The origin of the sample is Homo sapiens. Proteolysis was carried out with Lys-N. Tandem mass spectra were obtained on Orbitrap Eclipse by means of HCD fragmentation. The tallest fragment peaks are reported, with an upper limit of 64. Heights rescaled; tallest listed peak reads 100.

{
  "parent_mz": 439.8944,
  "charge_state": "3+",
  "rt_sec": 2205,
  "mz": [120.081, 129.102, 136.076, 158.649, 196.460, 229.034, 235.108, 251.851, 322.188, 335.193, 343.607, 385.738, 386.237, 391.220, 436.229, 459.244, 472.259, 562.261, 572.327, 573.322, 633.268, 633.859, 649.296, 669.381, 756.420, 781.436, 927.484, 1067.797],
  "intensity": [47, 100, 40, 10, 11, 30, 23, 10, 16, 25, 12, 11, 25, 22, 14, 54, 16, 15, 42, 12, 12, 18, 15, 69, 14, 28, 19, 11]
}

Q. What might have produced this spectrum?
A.
  KDFGNSPLHRF [99%]

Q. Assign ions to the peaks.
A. y2 +RF = 322.188 | y3 +H = 459.244 | y4 +L = 572.327 | y5 +P = 669.381 | y5++ = 335.193 | y6 +S = 756.420 | y8 +GN = 927.484 | b5 = 562.261 | b6 +S = 649.296 | imm. F = 120.081

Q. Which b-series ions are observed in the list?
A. b5 and b6.

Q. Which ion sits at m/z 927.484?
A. Ion: y8. m/z: 927.484. Corresponds to the last 8 residues (GNSPLHRF), charge 1+.